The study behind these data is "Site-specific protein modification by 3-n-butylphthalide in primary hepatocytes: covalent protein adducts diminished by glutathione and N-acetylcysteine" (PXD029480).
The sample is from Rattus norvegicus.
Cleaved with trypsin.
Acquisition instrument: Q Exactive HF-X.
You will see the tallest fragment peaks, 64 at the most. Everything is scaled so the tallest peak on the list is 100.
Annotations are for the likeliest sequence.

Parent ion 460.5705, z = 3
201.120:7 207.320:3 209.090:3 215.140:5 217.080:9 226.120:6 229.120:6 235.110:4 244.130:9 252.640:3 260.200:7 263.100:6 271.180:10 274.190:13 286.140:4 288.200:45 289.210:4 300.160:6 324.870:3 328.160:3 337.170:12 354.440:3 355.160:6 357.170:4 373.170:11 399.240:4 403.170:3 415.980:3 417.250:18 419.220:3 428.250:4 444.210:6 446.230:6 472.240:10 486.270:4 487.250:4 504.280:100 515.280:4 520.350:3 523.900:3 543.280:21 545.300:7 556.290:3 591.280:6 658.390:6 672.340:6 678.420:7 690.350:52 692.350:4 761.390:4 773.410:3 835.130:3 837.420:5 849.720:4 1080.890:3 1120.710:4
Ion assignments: 288.200 = y2 +LR, 417.250 = y3 +E, 504.280 = y4 +S, 252.640 = y4^2, 837.420 = y6 +FW, 419.220 = y6^2, 244.130 = b2 +DK, 373.170 = b3 +E, 472.240 = b4 +V, 543.280 = b5 +A, 690.350 = b6 +F, 271.180 = y2-NH3, 399.240 = y3-H2O, 486.270 = y4-H2O, 487.250 = y4-NH3, 337.170 = y5-NH3^2, 446.230 = y7-NH3^2, 226.120 = b2-H2O, 355.160 = b3-H2O, 672.340 = b6-H2O, 229.120 = int(EV), 428.250 = int(KEVA)
Proposed peptide: DKEVAFWSELR 99%
Modifications: none | Monoisotopic mass: 1378.6881 Da | Precursor error: +1.1 ppm | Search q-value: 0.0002 | Protein match: Carboxylesterase 1D (Ces1d, P16303) | Species: Rattus norvegicus | Precursor neutral mass: 1378.690 Da | Residues whose order the peaks leave open: D1-K2, L10-R11